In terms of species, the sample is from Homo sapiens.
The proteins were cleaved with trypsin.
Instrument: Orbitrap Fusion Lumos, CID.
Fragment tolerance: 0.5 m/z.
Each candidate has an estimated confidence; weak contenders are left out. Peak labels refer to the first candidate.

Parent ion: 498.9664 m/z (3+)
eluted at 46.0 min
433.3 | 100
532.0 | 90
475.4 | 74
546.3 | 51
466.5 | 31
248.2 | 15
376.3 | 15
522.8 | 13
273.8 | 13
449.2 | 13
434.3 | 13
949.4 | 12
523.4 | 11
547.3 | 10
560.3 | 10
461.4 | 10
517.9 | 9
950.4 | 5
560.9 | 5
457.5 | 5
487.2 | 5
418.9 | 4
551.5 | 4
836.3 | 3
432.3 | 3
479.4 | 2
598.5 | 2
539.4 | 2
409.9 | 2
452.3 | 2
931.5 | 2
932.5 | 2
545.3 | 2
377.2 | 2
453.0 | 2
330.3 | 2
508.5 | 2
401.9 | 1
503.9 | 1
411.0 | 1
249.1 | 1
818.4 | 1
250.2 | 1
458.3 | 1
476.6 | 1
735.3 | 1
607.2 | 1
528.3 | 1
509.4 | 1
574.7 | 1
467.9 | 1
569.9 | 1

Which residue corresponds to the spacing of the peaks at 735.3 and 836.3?
Gap 101.0: threonine (T), residue mass 101.0.

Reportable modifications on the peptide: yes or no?
Yes, specifically a TMT 6/10/11-plex tag on K11.

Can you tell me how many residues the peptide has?
11 residues long.

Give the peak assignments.
mz,ion
433.3,y2+
532.0,b9++
475.4,b8++
546.3,y3+
466.5,b8-H2O++
376.3,y1+
522.8,b9-H2O++
273.8,y3++
434.3,y2+ iso1
949.4,b8+
547.3,y3+ iso1
560.3,b10++
950.4,b8+ iso1
418.9,b7++
836.3,b7+
931.5,b8-H2O+
377.2,y1+ iso1
735.3,b6+

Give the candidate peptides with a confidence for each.
  QQHVIETLIGK[+229.1629] | near certain, 99%

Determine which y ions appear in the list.
y1, y2 and y3.

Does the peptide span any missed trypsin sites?
It has none.

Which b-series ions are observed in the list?
b6, b7, b8, b9 and b10.